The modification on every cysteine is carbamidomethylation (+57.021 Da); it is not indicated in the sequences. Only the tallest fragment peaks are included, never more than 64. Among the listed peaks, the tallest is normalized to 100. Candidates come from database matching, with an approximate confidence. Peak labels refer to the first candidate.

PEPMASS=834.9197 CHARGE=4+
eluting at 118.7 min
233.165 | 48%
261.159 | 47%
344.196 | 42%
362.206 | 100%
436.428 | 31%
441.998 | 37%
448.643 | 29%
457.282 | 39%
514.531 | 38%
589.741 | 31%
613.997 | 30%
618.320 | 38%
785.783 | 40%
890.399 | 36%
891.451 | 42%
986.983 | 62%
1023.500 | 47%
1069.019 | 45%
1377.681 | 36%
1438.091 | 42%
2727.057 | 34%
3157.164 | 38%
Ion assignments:
- 233.165: a2
- 261.159: b2
- 344.196: b3-H2O
- 362.206: b3
- 457.282: b4-H2O
- 618.320: y5
- 891.451: y8
- 986.983: y18++
Peptide: IFTLPEQCLVYPAHDYLGQTVSSVGEERK (60%)
Precursor neutral mass: 3335.650 Da

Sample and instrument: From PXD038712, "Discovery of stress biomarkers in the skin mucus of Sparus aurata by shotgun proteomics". Species of origin: Sparus aurata. Sample conditions: material: skin mucus; treatment: hypoxia. Digestion was done with trypsin. Measured on Q Exactive.